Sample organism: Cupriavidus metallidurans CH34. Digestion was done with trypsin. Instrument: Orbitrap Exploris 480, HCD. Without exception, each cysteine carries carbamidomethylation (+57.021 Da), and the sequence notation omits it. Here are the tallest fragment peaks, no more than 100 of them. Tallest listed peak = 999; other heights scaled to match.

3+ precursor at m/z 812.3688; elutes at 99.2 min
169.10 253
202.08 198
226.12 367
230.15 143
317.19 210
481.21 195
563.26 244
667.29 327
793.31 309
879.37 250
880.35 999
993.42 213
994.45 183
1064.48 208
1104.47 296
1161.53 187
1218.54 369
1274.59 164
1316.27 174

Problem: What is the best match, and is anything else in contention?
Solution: VHDEWPDPAGLGPAISN[Deamidated]DMDAAR, probability 95%

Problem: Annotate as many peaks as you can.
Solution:
- y8, 880.35
- y12, 1218.54
- PAG internal, 226.12
- b5, 667.29
- y7, 793.31
- b10, 1104.47
- PA internal, 169.10
- b7, 879.37
- y5, 563.26
- y9, 993.42
- y3, 317.19
- y10, 1064.48
- b4, 481.21
- y11, 1161.53
- b12, 1274.59

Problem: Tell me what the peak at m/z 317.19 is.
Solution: Ion: y3. m/z: 317.19. Corresponds to the last 3 residues (AAR), charge 1+.

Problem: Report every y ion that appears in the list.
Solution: y3, y5, y7, y8, y9, y10, y11 and y12.

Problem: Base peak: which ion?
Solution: The ion y8 gives the peak at m/z 880.35; it corresponds to the last 8 residues (SNDMDAAR), charge 1+.